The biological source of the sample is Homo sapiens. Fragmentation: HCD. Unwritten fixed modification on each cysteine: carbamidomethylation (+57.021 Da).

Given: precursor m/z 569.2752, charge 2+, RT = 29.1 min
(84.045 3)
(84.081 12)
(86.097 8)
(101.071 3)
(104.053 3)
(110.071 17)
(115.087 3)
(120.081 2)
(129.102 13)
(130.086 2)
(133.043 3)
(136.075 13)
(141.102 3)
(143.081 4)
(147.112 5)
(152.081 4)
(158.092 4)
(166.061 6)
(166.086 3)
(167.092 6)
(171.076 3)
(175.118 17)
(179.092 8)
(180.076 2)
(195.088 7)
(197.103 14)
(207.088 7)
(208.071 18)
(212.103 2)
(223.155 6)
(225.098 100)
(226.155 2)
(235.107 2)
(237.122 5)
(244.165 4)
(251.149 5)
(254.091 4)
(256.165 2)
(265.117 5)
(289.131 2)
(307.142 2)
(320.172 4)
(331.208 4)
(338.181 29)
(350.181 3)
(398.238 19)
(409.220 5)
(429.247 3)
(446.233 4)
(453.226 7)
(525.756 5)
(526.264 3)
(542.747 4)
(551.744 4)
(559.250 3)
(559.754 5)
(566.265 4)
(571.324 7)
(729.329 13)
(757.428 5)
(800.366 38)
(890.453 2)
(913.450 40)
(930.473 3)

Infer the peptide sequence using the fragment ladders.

With m/z 569.2752 and charge 2+, the precursor has a neutral mass of 1136.536 Da.

In the y series, reading runs from the C-terminus and begins at water plus a proton (19.018):
y1 175.118: +156.100 = R
y ion 566.265: +391.147 = a gap (residues unknown)
y ion 729.329: +163.064 = Y
y ion 913.450: +184.121 = a gap that may be A + L/I (this step gives no order)
Delta mass, final y ion to intact peptide (MH+): 224.09 = a gap that may be H + S (this step gives no order)

From a start of one proton (1.007), the b ions read from the N-terminal end:
b2 225.098: +224.091 = a gap that may be H + S (this step gives no order)
b3 338.181: +113.083 = L/I
b4 409.220: +71.039 = A
b ion 800.366: +391.146 = a gap (residues unknown)
Last b ion to whole peptide (MH+, less water): 319.17 = a gap that may be R + Y (this step gives no order)

Given the precursor mass, the b ion at 800.366 and the y ion at 566.265 break bonds that are 228.08 apart: a gap that may be M + P, or N + N (this step gives no order)
Given the precursor mass, the b ion at 800.366 and the y ion at 175.118 break bonds that are 163.07 apart: Y

From these steps alone: [224.091]LAY[228.08]YR. Leu and Ile weigh the same, so both are written L.

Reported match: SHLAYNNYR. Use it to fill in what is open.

Gap 224.091 -> SH (224.091)
Gap 228.08 -> NN (228.086)
The whole peptide comes to 1136.536 Da, against 1136.536 measured.

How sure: confident
Interpreted peaks: 225.098 -> b2; 913.450 -> y7; 800.366 -> b7; 338.181 -> b3; 110.071 -> imm H; 175.118 -> y1; 197.103 -> a2; 136.075 -> imm Y; 729.329 -> y5; 86.097 -> imm L/I; 207.088 -> b2-18; 223.155 -> internal-HL-28; 251.149 -> internal-HL; 525.756 -> y8^2; 409.220 -> b4; 566.265 -> y4; 320.172 -> b3-18; 158.092 -> y1-17; 235.107 -> internal-AY